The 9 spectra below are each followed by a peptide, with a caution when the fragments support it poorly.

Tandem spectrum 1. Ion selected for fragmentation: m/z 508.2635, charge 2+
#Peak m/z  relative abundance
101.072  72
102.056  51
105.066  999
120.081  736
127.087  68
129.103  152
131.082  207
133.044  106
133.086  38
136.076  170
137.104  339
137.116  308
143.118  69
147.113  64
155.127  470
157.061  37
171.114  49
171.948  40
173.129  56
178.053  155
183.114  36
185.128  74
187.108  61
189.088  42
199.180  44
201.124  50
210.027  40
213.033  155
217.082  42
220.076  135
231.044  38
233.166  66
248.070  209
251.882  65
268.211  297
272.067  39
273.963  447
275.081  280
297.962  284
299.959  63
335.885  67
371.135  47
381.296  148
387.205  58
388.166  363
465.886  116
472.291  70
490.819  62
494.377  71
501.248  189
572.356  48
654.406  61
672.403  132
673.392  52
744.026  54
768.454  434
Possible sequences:
1) SC(cam)NC(cam)LLLK(+8)	99%
Peak identities: 133.044: Imm-C(cam), 137.116: y1-18, 155.127: y1, 220.076: a2, 248.070: b2, 268.211: y2, 381.296: y3, 387.205: int C(cam)LL, 388.166: int NC(cam)L, 494.377: y4, 501.248: int NC(cam)LL, 654.406: y5, 768.454: y6

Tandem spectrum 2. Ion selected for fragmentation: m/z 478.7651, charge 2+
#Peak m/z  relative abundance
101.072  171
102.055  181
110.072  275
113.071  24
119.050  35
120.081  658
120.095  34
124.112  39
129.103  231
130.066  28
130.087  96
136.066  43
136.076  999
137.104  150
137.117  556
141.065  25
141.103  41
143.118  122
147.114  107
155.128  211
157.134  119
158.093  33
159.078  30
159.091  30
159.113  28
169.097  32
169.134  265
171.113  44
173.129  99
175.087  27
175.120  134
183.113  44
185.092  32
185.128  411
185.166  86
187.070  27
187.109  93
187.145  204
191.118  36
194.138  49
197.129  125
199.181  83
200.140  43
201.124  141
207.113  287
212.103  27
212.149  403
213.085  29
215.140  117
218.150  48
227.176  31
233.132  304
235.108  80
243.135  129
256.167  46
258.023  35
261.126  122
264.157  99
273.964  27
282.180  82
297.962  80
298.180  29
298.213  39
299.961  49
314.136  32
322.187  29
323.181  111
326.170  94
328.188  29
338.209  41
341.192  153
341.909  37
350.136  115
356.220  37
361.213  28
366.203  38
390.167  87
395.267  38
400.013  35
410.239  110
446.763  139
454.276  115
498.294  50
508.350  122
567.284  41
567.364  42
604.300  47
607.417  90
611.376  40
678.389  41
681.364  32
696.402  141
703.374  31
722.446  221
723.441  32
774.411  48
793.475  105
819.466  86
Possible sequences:
1) M(ox)LEILEGK(+8)	99%
Peak identities: 102.055: Imm-E, 137.117: y1-18, 155.128: y1, 194.138: y2-18, 197.129: b2-64, 212.149: y2, 233.132: a2, 261.126: b2, 323.181: y3-18, 326.170: b3-64, 341.192: y3, 390.167: b3, 446.763: p-64^2, 454.276: y4, 567.364: y5, 678.389: y6-18, 696.402: y6

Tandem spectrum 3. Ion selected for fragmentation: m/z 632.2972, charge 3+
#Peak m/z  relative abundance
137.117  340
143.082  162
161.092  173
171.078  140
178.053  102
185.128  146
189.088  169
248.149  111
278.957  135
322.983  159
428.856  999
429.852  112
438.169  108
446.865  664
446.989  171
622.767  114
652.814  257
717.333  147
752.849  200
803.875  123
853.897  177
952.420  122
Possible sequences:
1) TSTTAEK(+8)TDEEEK(+8)EDR(+10)	90%
Peak identities: 161.092: a2, 171.078: b2-18, 185.128: y1, 189.088: b2, 652.814: y10^2, 717.333: y11^2, 752.849: y12^2, 853.897: y14^2, 952.420: y7

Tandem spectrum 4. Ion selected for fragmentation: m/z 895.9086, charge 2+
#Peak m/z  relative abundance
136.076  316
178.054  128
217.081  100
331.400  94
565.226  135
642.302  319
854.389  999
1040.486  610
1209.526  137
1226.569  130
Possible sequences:
1) TDYNASVSVPDSSGPER(+10)	90%
Peak identities: 136.076: Imm-Y, 217.081: b2, 565.226: b5, 642.302: y6, 854.389: y8, 1040.486: y10, 1226.569: y12

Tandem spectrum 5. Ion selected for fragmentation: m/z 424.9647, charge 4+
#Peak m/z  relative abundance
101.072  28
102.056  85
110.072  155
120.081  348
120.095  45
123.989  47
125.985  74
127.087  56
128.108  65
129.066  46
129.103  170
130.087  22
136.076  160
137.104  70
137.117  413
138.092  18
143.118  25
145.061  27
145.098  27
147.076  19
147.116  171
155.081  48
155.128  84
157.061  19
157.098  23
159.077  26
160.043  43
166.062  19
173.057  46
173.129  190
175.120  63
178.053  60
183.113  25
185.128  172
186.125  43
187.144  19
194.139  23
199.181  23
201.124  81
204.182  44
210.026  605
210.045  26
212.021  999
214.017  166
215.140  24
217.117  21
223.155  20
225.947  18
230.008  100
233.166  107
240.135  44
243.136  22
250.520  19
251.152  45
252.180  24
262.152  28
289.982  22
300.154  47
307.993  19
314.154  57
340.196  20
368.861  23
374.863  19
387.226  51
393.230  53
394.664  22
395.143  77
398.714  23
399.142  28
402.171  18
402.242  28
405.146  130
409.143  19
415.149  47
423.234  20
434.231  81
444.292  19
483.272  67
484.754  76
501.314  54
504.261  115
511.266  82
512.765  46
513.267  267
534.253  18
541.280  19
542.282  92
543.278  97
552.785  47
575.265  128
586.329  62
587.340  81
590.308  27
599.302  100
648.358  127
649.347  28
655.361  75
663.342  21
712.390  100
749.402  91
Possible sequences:
1) R(+10)M(ox)FGGPGTASR(+10)PSSSR(+10)	99%
Peak identities: 120.081: Imm-F, 185.128: y1, 314.154: b2, 374.863: y11^3, 398.714: y7^2, 434.231: y8^2, 484.754: y9^2, 504.261: y10-18^2, 511.266: b5-64, 513.267: y10^2, 543.278: y5, 552.785: y11-18^2, 575.265: b5, 590.308: y12^2

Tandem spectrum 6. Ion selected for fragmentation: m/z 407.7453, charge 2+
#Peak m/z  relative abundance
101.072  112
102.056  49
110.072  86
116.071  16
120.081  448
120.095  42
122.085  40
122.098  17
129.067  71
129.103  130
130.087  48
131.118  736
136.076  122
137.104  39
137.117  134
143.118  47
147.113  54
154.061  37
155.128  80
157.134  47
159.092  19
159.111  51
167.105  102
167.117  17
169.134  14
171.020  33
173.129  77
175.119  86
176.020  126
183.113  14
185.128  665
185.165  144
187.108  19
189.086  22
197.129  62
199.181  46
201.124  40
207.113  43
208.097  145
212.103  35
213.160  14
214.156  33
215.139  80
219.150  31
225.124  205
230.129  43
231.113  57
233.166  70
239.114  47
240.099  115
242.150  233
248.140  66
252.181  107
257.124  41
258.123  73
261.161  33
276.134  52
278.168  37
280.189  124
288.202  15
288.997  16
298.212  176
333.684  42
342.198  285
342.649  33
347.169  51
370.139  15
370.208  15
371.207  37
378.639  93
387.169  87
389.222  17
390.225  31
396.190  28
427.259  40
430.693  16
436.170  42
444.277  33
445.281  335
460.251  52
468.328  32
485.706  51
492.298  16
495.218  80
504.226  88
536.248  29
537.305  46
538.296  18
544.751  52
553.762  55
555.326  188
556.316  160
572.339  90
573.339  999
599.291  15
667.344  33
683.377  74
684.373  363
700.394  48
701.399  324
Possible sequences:
1) ALLGAFGR(+10)	50%
2) AGLIAQGGK	25%
3) none of these	25%
Peak identities for the leading candidate: 120.081: Imm-F, 157.134: a2, 167.117: b2-18, 185.128: b2, 225.124: y2-17, 242.150: y2, 276.134: int GAF, 298.212: b3, 371.207: y3-18, 389.222: y3, 460.251: y4, 555.326: b6-18, 573.339: b6

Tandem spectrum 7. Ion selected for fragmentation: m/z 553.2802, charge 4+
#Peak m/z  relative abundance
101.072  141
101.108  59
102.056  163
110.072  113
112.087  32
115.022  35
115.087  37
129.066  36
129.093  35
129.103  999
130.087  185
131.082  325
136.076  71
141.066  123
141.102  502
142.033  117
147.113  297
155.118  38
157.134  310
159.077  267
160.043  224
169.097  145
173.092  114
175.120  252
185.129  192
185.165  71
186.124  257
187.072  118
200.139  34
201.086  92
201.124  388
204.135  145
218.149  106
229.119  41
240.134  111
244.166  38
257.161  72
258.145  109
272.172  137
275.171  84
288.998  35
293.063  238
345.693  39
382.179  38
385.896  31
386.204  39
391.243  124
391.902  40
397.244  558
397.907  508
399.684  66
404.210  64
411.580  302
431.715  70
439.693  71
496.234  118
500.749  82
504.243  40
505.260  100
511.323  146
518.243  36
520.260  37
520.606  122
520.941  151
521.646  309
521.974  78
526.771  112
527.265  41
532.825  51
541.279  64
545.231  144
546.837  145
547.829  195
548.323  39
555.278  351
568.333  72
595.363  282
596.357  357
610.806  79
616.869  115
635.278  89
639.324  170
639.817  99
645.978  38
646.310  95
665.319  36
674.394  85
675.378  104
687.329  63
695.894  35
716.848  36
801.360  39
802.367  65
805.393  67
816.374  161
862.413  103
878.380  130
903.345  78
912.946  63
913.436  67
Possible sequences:
1) K(cam)AEGGGGGGRPGAPAAGDGKTEQK	30%
2) KAE(cam)GGGGGGRPGAPAAGDGKTEQK	5%
3) none of these	65%
Peak identities for the leading candidate: 101.072: Imm-Q, 101.108: Imm-K, 102.056: Imm-E, 112.087: Imm-R-17, 129.103: y1-18, 130.087: y1-17, 147.113: y1, 240.134: b2-17, 257.161: b2, 258.145: y2-17, 275.171: y2, 345.693: y6^2, 386.204: b3, 404.210: y3, 431.715: y8^2, 505.260: y4, 555.278: b13^2, 639.324: b15^2, 645.978: b22^3, 805.393: y7, 862.413: y8, 912.946: y21^2

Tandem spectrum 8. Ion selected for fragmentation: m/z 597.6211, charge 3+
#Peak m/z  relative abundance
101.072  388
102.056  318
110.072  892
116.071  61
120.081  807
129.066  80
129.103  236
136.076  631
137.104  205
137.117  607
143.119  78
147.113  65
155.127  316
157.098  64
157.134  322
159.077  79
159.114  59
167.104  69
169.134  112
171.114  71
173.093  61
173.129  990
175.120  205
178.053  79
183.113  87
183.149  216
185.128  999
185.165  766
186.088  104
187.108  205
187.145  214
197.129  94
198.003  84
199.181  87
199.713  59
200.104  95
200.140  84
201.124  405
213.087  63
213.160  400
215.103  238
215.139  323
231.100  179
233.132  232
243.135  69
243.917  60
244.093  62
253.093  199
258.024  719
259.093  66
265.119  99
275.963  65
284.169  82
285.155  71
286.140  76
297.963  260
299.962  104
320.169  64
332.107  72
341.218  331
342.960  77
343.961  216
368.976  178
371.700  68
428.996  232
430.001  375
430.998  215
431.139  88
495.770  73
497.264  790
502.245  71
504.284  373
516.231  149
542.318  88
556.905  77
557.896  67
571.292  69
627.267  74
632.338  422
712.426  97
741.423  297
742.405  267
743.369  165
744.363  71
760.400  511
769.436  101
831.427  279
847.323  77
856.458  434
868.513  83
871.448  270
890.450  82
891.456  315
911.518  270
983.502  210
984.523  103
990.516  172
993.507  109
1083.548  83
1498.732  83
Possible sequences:
1) VDATEESDLAQQYGVR(+10)	99%
Peak identities: 101.072: Imm-Q, 102.056: Imm-E, 136.076: Imm-Y, 171.114: y3^2, 185.128: y1, 187.108: a2, 215.103: b2, 286.140: b3, 332.107: int ESD, 341.218: y3, 504.284: y4, 516.231: b5, 627.267: b6-18, 632.338: y5, 743.369: y6-17, 744.363: y13-18^2, 760.400: y6, 831.427: y7, 847.323: b8

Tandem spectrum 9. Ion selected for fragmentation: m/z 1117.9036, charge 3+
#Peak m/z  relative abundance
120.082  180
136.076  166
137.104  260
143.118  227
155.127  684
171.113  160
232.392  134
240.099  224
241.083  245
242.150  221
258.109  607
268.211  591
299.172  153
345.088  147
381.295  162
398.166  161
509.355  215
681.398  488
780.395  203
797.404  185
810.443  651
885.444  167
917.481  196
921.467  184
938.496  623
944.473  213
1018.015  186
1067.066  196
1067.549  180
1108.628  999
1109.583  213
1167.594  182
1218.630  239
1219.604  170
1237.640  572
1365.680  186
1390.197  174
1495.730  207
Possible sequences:
1) LAGGNDVGIFVAGIQEGTSAEQEGLQEGDQILK(+8)	90%
Peak identities: 120.082: Imm-F, 143.118: int GI-28, 155.127: y1, 171.113: int GI, 240.099: int QE-18, 242.150: b3, 258.109: int QE, 268.211: y2, 299.172: b4, 381.295: y3, 509.355: y4, 681.398: y6, 780.395: b9-17, 797.404: b9, 810.443: y7, 921.467: y8-17, 938.496: y8, 944.473: b10, 1108.628: y10, 1237.640: y11

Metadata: The sample: organism: Homo sapiens; hepatitis C virus; strain: Huh7.5; material: cell lysate streptavidin pull-down; extract: biotinylated proteins, streptavidin enrichment, in-gel trypsin digest. The peptides result from digestion with trypsin. The instrument was Q Exactive, and the fragmentation method was HCD.